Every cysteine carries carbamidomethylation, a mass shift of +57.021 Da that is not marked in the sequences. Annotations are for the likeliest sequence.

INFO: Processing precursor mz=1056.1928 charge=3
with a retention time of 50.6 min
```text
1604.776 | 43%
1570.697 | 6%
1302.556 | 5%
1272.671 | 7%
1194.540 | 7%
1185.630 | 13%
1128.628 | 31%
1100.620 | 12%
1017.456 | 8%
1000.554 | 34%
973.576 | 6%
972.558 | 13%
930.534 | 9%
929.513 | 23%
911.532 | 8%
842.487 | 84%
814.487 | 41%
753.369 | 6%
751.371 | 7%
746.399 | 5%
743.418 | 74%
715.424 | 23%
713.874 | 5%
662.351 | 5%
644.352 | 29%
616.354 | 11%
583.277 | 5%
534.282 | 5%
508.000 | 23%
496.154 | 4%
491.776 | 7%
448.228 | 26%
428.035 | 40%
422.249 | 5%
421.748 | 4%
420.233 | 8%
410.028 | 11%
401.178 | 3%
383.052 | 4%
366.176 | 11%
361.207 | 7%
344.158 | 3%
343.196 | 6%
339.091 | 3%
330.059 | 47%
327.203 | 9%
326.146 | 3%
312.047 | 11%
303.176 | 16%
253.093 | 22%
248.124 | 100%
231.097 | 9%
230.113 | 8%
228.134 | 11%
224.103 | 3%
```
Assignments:
| m/z | ion |
|---|---|
| 248.124 | y2 +TQ |
| 361.207 | y3 +L |
| 448.228 | b4 |
| 644.352 | b6 +PV |
| 743.418 | b7 +V |
| 842.487 | b8 +V |
| 421.748 | b8++ |
| 929.513 | b9 +S |
| 1000.554 | b10 +A |
| 1128.628 | b12 +GA |
| 1185.630 | b13 +G |
| 1272.671 | b14 +S |
| 230.113 | y2-H2O |
| 231.097 | y2-NH3 |
| 343.196 | y3-H2O |
| 491.776 | b10-H2O++ |
| 713.874 | b16-H2O++ |
| 420.233 | a4 |
| 616.354 | a6 |
| 715.424 | a7 |
| 814.487 | a8 |
| 972.558 | a10 |
| 1100.620 | a12 |
| 401.178 | int. SAQN |
Proposed sequence: RAGYPVVVSAGAGSTATSLSAQNSSSDNGLLTQ (prob. 0.90)
Modified residues: none; Elemental formula: C131H216N40O51; Calculated monoisotopic mass: 3165.5538 Da; Precursor error: +0.9 ppm; Bond coverage: 11 of 32; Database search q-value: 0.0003; Order taken from the database: R1-Y4, P5-V6, G11-A12, T15-L30, T32-Q33

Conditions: The peptides result from digestion with trypsin.